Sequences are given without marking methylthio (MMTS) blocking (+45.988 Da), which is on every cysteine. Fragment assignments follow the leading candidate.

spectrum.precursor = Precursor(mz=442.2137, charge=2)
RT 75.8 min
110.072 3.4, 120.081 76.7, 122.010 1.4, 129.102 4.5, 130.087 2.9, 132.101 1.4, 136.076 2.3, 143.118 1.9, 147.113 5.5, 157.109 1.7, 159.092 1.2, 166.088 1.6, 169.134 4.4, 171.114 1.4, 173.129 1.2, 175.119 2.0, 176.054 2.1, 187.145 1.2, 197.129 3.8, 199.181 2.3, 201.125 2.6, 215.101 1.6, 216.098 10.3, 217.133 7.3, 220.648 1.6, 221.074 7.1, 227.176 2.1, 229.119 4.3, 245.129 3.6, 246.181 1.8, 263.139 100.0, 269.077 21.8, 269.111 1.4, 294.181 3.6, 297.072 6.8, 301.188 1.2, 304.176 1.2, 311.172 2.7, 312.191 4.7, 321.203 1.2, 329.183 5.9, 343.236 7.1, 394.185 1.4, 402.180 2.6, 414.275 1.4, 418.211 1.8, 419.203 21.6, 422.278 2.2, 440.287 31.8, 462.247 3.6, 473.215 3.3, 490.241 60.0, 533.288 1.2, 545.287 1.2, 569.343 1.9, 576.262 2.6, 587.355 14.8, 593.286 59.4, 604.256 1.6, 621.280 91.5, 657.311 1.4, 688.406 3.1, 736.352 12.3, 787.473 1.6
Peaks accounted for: 147.113 [y1] | 246.181 [y2] | 343.236 [y3] | 440.287 [y4] | 220.648 [y4++] | 587.355 [y5] | 294.181 [y5++] | 736.352 [y6] | 297.072 [b2] | 129.102 [y1-H2O] | 130.087 [y1-NH3] | 422.278 [y4-H2O] | 269.077 [a2] | 120.081 [immonium F]
Plausible peptides:
* FCFPPVK: very strong
Modified residues: only the fixed ones | Molecular formula: C43H62N8O8S2 | Precursor error: -0.4 ppm | Backbone bonds with an ion: 6 of 6 | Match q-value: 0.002 | Protein match: Bifunctional UDP-N-acetylglucosamine 2-epimerase/N-acetylmannosamine kinase (Gne, O35826) | Protein's organism: Rattus norvegicus | Neutral mass: 882.413 Da

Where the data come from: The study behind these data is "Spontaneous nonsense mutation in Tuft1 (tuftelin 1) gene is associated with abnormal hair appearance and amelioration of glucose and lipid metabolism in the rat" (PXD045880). The sample material stems from Rattus norvegicus. Recorded for this sample: strain: BXH6 recombinant inbred; material: liver; genotype: wild type. The protease here was trypsin. The mass spectrometer used was Orbitrap Exploris 480, with HCD as the fragmentation method.